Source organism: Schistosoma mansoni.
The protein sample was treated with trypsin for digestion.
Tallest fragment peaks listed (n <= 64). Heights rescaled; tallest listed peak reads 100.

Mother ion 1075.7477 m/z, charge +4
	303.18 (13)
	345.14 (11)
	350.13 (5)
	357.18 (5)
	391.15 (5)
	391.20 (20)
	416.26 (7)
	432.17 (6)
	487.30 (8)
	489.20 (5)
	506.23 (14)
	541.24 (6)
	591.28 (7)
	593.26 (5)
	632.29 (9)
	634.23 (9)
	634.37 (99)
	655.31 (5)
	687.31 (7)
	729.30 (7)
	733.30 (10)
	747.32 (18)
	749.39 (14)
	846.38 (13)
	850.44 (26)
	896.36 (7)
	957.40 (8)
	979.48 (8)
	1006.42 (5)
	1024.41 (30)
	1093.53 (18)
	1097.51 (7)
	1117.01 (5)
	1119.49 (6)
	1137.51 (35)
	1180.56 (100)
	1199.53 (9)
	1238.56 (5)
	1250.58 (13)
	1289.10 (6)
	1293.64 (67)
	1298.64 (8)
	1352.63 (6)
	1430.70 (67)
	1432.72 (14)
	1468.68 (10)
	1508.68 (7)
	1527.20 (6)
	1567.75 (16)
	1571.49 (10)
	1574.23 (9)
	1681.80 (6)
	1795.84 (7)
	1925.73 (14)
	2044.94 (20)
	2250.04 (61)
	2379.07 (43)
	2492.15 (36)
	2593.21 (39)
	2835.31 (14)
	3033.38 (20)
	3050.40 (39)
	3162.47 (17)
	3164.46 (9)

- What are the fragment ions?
  303.18 is y2+ +QR; 416.26 is y3+ +I; 487.30 is y4+ +A; 634.37 is y5+ +F; 749.39 is y6+ +D; 850.44 is y7+ +T; 979.48 is y8+ +E; 1093.53 is y9+ +N; 1180.56 is y10+ +S; 1293.64 is y11+ +L; 1430.70 is y12+ +H; 1567.75 is y13+ +H; 1681.80 is y14+ +N; 1795.84 is y15+ +N; 2250.04 is y19+; 2379.07 is y20+ +E; 2492.15 is y21+ +L; 2593.21 is y22+ +T; 2835.31 is y24+ +NQ; 1468.68 is y25++ +T; 3050.40 is y26+ +N; 391.20 is b3+ +YQV; 506.23 is b4+ +D; 593.26 is b5+ +S; 896.36 is b8+ +STD; 1024.41 is b9+ +Q; 1137.51 is b10+ +I; 1250.58 is b11+ +I; 1117.01 is y19-NH3++; 1352.63 is y23-NH3++; 3033.38 is y26-NH3+; 489.20 is b4-NH3+; 1006.42 is b9-H2O+; 1119.49 is b10-H2O+; 345.14 is int TDQ; 357.18 is int DQI; 391.15 is int DSST; 432.17 is int STDQ

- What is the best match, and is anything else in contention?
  {"YQVDSSTDQIINTNQTLEGFSYNNHHLSNETDFAIQR": "99%"}

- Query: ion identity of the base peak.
  The identity of the m/z 1180.56 peak is y10+: the last 10 residues (SNETDFAIQR), charge 1+.

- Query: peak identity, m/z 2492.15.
  The signal at m/z 2492.15 corresponds to y21+, namely the last 21 residues (LEGFSYNNHHLSNETDFAIQR), charge 1+.

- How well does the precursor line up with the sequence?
  A theoretical m/z of 1075.7508 puts the error at -2.9 ppm.